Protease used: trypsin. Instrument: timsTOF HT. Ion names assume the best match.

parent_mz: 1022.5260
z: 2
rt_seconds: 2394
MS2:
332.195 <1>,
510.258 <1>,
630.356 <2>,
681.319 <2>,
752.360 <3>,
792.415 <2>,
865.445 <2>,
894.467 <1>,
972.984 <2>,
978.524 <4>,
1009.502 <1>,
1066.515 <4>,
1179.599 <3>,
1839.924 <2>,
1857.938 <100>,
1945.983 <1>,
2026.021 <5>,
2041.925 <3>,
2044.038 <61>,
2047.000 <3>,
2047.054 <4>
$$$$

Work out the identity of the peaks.
332.20,y3+
630.36,y7+
894.47,y9+
1009.50,y10+
1066.52,y11+
1179.60,y12+
1857.94,y19+
972.98,y20++
510.26,b5+
681.32,b7+
752.36,b8+
865.45,b9+
978.52,b10+
1839.92,y19-H2O+
2044.04,precursor+

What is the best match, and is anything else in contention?
VSPPEGNALIGDTYGAGIANK, very high, 99%

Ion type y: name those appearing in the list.
y3, y7, y9, y10, y11, y12, y19 and y20.